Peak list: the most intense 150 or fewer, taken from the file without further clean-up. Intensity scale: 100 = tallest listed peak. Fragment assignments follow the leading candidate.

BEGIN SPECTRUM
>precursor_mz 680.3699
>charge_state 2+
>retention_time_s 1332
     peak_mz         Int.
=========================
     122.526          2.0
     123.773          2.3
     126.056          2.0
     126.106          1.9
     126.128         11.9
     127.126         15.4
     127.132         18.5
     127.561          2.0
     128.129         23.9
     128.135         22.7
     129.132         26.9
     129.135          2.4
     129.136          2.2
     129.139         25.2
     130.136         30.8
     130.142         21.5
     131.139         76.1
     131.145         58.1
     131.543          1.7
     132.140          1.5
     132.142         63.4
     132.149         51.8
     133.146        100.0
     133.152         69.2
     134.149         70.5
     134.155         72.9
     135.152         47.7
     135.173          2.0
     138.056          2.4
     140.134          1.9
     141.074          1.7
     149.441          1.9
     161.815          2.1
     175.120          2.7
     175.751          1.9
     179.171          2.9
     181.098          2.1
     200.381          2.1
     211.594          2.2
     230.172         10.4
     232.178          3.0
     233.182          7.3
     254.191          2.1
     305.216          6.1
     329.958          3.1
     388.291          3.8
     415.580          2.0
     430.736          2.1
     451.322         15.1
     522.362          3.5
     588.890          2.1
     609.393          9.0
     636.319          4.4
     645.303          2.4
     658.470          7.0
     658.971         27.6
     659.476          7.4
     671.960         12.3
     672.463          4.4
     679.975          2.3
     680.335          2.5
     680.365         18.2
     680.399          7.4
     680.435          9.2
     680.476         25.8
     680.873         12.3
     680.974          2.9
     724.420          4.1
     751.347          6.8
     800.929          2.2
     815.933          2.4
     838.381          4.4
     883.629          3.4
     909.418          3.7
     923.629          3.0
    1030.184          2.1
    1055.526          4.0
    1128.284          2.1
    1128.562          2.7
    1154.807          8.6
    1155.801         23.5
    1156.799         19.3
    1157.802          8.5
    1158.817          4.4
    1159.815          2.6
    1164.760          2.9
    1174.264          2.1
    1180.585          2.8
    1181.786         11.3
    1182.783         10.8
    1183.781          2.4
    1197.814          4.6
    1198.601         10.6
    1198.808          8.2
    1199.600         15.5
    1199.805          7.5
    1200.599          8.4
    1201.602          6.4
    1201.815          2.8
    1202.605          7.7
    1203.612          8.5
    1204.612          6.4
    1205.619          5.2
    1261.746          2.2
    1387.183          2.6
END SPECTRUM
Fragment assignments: 126.128 reporter, 127.126 reporter, 127.132 reporter, 128.129 reporter, 128.135 reporter, 129.132 reporter, 129.135 reporter, 129.136 reporter, 129.139 reporter, 130.136 reporter, 130.142 reporter, 131.139 reporter, 131.145 reporter, 132.140 reporter, 132.142 reporter, 132.149 reporter, 133.146 reporter, 133.152 reporter, 134.149 reporter, 134.155 reporter, 135.152 reporter, 305.216 tag ion, 451.322 y1, 522.362 y2, 609.393 y3, 636.319 b3, 680.365 precursor 2+, 724.420 y4, 751.347 b4, 838.381 b5, 909.418 b6
Possible sequences:
* (tmtpro)-SEDDSAK(tmtpro)	95%
Modified residues: a TMTpro tag on the N-terminus and a TMTpro tag on K7; Chemical formula: C44[13C]14H96N10[15N]4O22; Monoisotopic mass: 1358.7175 Da; Mass error: +5.7 ppm; Cleavages seen: 4 of 6; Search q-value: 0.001; From protein: DNA topoisomerase 2-beta (Top2b, Q64511); Protein positions: 1444-1450; Protein's organism: Mus musculus; Stretches of unproven order: S1-D3

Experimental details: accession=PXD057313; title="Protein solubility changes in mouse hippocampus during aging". The specimen is from Mus musculus. Recorded for this sample: run type: fraction series; material: hippocampus; fraction: 20. Protein digestion was performed with trypsin. For these measurements the instrument was Orbitrap Exploris 480 and fragmentation was done by HCD.